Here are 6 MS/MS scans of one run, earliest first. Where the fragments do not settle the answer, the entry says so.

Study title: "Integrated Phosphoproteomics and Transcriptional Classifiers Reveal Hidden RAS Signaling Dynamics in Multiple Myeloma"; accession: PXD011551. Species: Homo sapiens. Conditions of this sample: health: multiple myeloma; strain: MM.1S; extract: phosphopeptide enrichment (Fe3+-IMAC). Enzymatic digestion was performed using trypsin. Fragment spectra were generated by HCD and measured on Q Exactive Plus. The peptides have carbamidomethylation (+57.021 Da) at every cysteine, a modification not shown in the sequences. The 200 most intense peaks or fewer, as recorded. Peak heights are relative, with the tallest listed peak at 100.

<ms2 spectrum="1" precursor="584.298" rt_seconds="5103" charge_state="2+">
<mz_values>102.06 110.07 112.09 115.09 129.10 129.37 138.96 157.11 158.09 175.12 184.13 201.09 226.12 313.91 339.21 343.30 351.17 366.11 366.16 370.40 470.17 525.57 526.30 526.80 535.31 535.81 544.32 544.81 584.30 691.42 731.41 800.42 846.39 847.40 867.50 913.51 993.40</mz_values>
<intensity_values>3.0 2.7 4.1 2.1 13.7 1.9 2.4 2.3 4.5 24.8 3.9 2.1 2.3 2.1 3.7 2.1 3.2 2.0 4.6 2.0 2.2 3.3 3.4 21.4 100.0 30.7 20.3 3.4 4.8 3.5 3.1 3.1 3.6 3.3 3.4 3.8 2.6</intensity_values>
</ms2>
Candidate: unknown
Observed mass: 1166.581 Da

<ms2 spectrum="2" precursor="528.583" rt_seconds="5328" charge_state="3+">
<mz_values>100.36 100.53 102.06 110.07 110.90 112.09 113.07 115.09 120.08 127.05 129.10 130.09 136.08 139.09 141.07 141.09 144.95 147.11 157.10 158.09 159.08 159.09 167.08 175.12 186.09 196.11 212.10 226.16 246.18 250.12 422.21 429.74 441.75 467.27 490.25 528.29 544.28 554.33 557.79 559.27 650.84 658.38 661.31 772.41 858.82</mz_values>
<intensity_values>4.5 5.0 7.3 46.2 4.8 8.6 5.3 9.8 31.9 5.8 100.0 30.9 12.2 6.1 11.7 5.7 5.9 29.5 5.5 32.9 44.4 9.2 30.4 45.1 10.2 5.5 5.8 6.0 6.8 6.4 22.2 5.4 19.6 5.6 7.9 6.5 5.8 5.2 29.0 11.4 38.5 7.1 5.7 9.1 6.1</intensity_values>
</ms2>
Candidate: no confident match
Observed mass: 1582.727 Da

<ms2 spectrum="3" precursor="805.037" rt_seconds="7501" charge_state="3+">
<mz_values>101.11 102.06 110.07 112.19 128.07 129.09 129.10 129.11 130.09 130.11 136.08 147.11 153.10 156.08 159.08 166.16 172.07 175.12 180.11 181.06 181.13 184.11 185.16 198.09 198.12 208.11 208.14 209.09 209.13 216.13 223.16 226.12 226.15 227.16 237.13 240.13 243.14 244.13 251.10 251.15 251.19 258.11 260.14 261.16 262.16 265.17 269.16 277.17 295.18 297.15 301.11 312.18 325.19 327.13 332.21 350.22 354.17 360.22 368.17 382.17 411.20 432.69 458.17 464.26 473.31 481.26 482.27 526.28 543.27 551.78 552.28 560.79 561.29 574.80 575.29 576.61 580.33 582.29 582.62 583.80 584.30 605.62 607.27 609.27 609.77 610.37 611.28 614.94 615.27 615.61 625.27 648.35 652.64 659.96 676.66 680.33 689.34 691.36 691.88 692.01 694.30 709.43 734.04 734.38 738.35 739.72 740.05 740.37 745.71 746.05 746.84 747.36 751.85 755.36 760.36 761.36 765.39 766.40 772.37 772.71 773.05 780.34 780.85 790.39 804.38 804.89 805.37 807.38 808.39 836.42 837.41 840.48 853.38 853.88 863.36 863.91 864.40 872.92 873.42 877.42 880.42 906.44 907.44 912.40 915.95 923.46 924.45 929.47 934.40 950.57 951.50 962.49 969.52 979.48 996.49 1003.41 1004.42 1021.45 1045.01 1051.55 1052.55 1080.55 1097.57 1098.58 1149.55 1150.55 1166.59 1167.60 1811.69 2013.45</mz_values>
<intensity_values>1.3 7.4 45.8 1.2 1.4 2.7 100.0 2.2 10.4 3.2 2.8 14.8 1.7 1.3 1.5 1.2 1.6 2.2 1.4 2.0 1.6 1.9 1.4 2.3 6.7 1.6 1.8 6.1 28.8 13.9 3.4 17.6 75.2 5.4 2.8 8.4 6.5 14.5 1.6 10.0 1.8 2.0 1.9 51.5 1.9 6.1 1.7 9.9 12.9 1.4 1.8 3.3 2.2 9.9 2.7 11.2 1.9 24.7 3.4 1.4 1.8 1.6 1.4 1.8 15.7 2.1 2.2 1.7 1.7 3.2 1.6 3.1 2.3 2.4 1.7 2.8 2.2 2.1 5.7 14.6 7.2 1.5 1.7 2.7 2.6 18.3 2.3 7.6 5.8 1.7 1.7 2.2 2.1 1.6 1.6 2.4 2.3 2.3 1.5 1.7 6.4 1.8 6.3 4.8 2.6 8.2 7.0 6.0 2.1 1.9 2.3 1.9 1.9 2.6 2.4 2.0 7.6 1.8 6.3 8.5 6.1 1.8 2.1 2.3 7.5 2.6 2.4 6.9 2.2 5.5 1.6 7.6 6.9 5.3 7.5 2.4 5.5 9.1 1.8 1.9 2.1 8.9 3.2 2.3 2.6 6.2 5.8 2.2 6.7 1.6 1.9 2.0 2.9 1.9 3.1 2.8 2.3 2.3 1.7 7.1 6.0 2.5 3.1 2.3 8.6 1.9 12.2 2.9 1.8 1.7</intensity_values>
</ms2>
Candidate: KPS(ph)GLNGEASKS(ph)QEMVHLVNK, 99%
Formula: C95H163N29O38P2S; Monoisotopic mass: 2412.0910 Da; Matched intensity: 61%; Cleavages seen: 12 of 20; Protein match: CD44 antigen (CD44, P16070); Observed mass: 2412.089 Da
Marked peaks: [(147.11, "y1"), (261.16, "y2"), (360.22, "y3"), (473.31, "y4"), (610.37, "y5"), (709.43, "y6"), (840.48, "y7"), (969.52, "y8"), (1097.57, "y9"), (226.15, "b2"), (863.36, "b8"), (934.40, "b9"), (129.10, "y1-H2O"), (130.09, "y1-NH3"), (243.14, "y2-H2O"), (244.13, "y2-NH3"), (1080.55, "y9-NH3"), (1166.59, "y10-H3PO4"), (583.80, "y10-H3PO4(2+)"), (208.14, "b2-H2O"), (209.13, "b2-NH3"), (295.18, "b3-H3PO4"), (765.39, "b8-H3PO4"), (923.46, "b10-H3PO4"), (1051.55, "b11-H3PO4"), (526.28, "b11-H3PO4(2+)"), (853.38, "b16-H3PO4(2+)"), (101.11, "a1"), (159.08, "AS internal"), (172.07, "NG internal"), (198.12, "SK-H2O internal"), (216.13, "SK internal"), (223.16, "HL-CO internal"), (237.13, "VH internal"), (251.15, "HL internal"), (258.11, "QE internal"), (301.11, "NGE internal"), (350.22, "VHL internal"), (368.17, "MVH internal"), (464.26, "HLVN internal"), (481.26, "MVHL internal"), (102.06, "imm(E)"), (110.07, "imm(H)"), (130.11, "y1-H2O M+1"), (227.16, "b2 M+1"), (262.16, "y2 M+1"), (584.30, "y10-H3PO4(2+) M+1"), (853.88, "b16-H3PO4(2+) M+1"), (1052.55, "b11-H3PO4 M+1"), (1098.58, "y9 M+1"), (1167.60, "y10-H3PO4 M+1")]

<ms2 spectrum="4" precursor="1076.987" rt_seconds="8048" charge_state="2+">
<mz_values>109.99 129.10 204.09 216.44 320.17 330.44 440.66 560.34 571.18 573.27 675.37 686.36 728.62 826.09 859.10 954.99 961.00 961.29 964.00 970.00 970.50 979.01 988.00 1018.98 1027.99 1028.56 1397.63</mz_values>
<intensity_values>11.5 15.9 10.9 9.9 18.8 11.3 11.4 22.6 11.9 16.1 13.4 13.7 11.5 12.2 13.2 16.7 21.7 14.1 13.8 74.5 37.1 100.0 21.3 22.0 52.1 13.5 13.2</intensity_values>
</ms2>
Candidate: RYPSS(ph)ISSS(ph)PQKDLTQAK, 30% or RYPS(ph)SISSS(ph)PQKDLTQAK, 15% or RYPSS(ph)ISS(ph)SPQKDLTQAK, 10% or RYPSS(ph)IS(ph)SSPQKDLTQAK, 10% or none of these, 35%
Localization is not certain.
Observed mass: 2151.959 Da
Marked peaks (top candidate): [(560.34, "y5"), (675.37, "y6"), (1028.56, "y9"), (320.17, "b2"), (129.10, "y1-H2O"), (573.27, "b5-H3PO4"), (686.36, "b6-H3PO4"), (1027.99, "parent-H3PO4(2+)")]

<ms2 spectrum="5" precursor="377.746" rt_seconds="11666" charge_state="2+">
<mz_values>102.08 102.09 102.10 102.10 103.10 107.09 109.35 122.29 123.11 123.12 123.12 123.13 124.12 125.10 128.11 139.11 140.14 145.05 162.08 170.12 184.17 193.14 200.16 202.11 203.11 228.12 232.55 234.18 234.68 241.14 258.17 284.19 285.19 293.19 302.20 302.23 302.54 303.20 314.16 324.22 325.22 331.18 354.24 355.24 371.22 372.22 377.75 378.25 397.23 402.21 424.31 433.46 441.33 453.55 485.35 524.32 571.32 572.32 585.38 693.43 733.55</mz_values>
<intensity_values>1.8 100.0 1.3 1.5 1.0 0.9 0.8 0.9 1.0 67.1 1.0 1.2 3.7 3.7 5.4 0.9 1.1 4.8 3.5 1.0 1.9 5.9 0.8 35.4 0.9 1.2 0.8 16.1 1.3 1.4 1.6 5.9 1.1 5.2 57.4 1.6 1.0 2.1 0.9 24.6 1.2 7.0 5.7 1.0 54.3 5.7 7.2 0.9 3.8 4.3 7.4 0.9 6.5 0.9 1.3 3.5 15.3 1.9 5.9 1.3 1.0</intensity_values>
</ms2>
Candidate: none found
Observed mass: 753.477 Da

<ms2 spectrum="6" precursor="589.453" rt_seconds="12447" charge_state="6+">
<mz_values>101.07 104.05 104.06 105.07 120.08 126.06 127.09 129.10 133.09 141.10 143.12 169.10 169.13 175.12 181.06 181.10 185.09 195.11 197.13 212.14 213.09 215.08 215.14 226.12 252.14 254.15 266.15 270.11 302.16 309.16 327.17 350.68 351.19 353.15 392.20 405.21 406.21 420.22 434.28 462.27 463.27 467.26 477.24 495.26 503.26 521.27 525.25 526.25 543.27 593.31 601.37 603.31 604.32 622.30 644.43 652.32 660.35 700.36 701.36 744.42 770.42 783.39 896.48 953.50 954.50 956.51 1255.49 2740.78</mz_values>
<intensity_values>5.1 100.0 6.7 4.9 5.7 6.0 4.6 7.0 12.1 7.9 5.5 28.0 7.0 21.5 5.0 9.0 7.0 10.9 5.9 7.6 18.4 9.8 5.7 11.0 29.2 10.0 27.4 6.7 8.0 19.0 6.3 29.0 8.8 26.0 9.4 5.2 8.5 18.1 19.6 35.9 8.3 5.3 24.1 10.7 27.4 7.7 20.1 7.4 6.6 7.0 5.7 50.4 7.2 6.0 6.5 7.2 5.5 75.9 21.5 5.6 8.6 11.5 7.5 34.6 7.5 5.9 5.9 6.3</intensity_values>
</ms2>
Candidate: GAMPPAPVPAGTPAPPGPATMMPDGTLGLT(ph)PPTTER, 90%
Formula: C151H244N39O50PS3; Monoisotopic mass: 3530.6649 Da; Matched intensity: 67%; Cleavages seen: 5 of 35; Protein match: Non-POU domain-containing octamer-binding protein (NONO, Q15233); Observed mass: 3530.674 Da
Marked peaks: [(175.12, "y1"), (603.31, "y5"), (302.16, "y5(2+)"), (700.36, "y6"), (350.68, "y6(2+)"), (525.25, "b6"), (622.30, "b7"), (392.20, "y7-H3PO4(2+)"), (896.48, "y8-H3PO4"), (953.50, "y9-H3PO4"), (101.07, "a2"), (141.10, "PA-CO internal"), (169.10, "PA internal"), (169.13, "PV-CO internal"), (185.09, "PD-CO internal"), (195.11, "PP internal"), (197.13, "PV internal"), (213.09, "PD internal"), (215.14, "TL internal"), (226.12, "PAG internal"), (252.14, "PPG internal"), (266.15, "PPA internal"), (270.11, "PDG internal"), (327.17, "PAGT internal"), (420.22, "PAPPG internal"), (462.27, "PPAPV internal"), (495.26, "PAGTPA internal"), (521.27, "PPGPAT internal"), (526.25, "PPTTE internal"), (104.05, "imm(M)"), (351.19, "y6(2+) M+1"), (604.32, "y5 M+1"), (701.36, "y6 M+1"), (954.50, "y9-H3PO4 M+1")]